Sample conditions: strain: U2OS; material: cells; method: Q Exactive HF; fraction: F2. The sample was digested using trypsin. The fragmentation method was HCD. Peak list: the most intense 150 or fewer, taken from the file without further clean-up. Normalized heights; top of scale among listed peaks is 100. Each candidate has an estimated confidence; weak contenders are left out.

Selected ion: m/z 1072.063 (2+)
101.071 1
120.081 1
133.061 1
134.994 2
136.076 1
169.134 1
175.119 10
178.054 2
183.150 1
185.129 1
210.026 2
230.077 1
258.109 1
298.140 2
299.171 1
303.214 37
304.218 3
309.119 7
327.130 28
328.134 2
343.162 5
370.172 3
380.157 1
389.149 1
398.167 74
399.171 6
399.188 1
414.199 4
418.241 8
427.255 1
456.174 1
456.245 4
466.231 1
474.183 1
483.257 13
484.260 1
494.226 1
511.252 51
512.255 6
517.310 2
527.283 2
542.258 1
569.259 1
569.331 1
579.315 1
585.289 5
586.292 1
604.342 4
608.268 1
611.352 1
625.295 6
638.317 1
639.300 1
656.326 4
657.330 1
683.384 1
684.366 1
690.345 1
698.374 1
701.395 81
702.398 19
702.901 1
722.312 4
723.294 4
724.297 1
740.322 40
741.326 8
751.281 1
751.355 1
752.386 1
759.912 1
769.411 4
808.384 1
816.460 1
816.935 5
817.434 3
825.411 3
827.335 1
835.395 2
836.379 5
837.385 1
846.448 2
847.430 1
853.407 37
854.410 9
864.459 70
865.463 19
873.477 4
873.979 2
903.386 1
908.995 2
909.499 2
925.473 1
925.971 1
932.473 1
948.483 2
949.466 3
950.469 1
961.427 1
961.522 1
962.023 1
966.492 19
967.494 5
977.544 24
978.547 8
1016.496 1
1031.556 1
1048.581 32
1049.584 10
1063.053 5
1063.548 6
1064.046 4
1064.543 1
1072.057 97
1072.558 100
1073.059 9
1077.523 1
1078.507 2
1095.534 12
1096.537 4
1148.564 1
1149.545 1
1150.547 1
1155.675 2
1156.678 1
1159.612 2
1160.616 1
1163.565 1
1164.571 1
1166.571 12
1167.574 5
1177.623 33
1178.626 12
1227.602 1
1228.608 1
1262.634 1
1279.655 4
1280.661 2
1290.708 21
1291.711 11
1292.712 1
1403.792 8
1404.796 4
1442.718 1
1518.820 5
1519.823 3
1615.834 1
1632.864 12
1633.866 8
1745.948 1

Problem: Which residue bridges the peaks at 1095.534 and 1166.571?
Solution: Subtraction gives 71.037, which matches the residue mass of alanine (A) (71.037).

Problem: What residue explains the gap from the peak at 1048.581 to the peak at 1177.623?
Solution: That is a gap of 129.042, so it matches glutamate (E) (residue mass 129.043).

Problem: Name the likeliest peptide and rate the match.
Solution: [Gln->pyro-Glu]-QSQAINDLLEAIYPSVDKR
Confidence: 99%

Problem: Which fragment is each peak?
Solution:
- y1, 175.119
- y2, 303.214
- y3, 418.241
- y4, 517.310
- y5, 604.342
- y6, 701.395
- y7, 864.459
- y8, 977.544
- y9, 1048.581
- y10, 1177.623
- y11, 1290.708
- y12, 1403.792
- y13, 1518.820
- y13^2, 759.912
- y14, 1632.864
- y14^2, 816.935
- y15, 1745.948
- y15^2, 873.477
- y16^2, 908.995
- b3, 327.130
- b4, 398.167
- b5, 511.252
- b6, 625.295
- b7, 740.322
- b8, 853.407
- b9, 966.492
- b10, 1095.534
- b11, 1166.571
- b12, 1279.655
- b13, 1442.718
- y6-H2O, 683.384
- y6-NH3, 684.366
- y7-H2O, 846.448
- y7-NH3, 847.430
- y9-NH3, 1031.556
- y10-H2O, 1159.612
- y14-NH3, 1615.834
- b3-H2O, 309.119
- b4-H2O, 380.157
- b5-NH3, 494.226
- b6-NH3, 608.268
- b7-H2O, 722.312
- b7-NH3, 723.294
- b8-H2O, 835.395
- b8-NH3, 836.379
- b9-H2O, 948.483
- b9-NH3, 949.466
- b10-H2O, 1077.523
- b10-NH3, 1078.507
- b11-H2O, 1148.564
- b11-NH3, 1149.545
- b12-NH3, 1262.634
- a4, 370.172
- a5, 483.257
- a8, 825.411
- parent-H2O^2, 1063.053
- parent^2, 1072.057
- internal-AI, 185.129
- internal-ND, 230.077
- internal-AIN, 299.171
- internal-IND, 343.162
- internal-PSVD, 399.188
- internal-AIND, 414.199
- internal-LLEA, 427.255
- internal-INDL, 456.245
- internal-PSVDK, 527.283
- Imm-Q, 101.071
- Imm-Y, 136.076
- y2 iso1, 304.218
- b3 iso1, 328.134
- b4 iso1, 399.171
- a5 iso1, 484.260
- b5 iso1, 512.255
- y6 iso1, 702.398
- b7-NH3 iso1, 724.297
- b7 iso1, 741.326
- y14^2 iso1, 817.434
- b8-NH3 iso1, 837.385
- b8 iso1, 854.410
- y7 iso1, 865.463
- y15^2 iso1, 873.979
- y16^2 iso1, 909.499
- b9-NH3 iso1, 950.469
- b9 iso1, 967.494
- y8 iso1, 978.547
- y9 iso1, 1049.584
- parent-H2O^2 iso1, 1063.548
- parent-H2O^2 iso2, 1064.046
- parent-H2O^2 iso3, 1064.543
- parent^2 iso1, 1072.558
- parent^2 iso2, 1073.059
- b10 iso1, 1096.537
- b11-NH3 iso1, 1150.547
- y10-H2O iso1, 1160.616
- b11 iso1, 1167.574
- y10 iso1, 1178.626
- b12 iso1, 1280.661
- y11 iso1, 1291.711
- y11 iso2, 1292.712
- y12 iso1, 1404.796
- y13 iso1, 1519.823
- y14 iso1, 1633.866